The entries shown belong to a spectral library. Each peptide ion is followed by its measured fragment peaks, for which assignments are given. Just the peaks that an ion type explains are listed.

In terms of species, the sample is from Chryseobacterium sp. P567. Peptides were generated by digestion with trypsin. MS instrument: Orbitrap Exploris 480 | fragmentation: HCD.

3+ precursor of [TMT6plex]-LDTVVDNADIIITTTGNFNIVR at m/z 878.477
120.080	100	immonium F
175.119	52	y1
230.170	55	tag ion
658.396	66	b4
757.460	91	b5
819.444	53	y7
872.486	42	b6
920.484	41	y8
1021.538	56	y9
1122.586	79	y10
1172.600	89	b9
1235.663	33	y11
1236.670	49	y11 iso1
1285.674	43	b10
Confidence: 0.90

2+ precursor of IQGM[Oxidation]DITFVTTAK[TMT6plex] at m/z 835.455
205.064	9	GM[Oxidation] internal
225.123	11	b2-NH3
230.170	53	tag ion
242.150	23	b2
299.171	18	b3
320.091	26	GM[Oxidation]D internal
333.122	6	QGM[Oxidation] internal
376.276	41	y1
433.174	5	GM[Oxidation]DI internal
447.313	32	y2
448.149	9	QGM[Oxidation]D internal
533.238	6	a5
543.222	7	b5-H2O
548.359	36	y3
561.233	11	b5
649.408	100	y4
748.475	57	y5
895.543	53	y6
978.581	6	y7-H2O
996.591	84	y7
1109.677	14	y8
1224.704	14	y9
1364.762	18	y11-CH4SO
Confidence: 0.99

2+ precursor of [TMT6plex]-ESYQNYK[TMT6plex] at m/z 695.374
136.075	9	immonium Y
230.170	100	tag ion
331.217	25	a1
359.213	43	b1
376.276	36	y1
418.250	14	a2
446.245	27	b2
539.339	22	y2
581.312	16	a3
609.307	24	b3
653.382	25	y3
686.369	15	prec-H2O^2
686.860	32	prec-NH3^2
709.367	10	a4
737.365	34	b4
764.406	8	y4-NH3
781.441	24	y4
823.409	8	a5
851.409	35	b5
944.500	14	y5
986.473	6	a6
1014.471	26	b6
1031.534	38	y6
Confidence: 0.99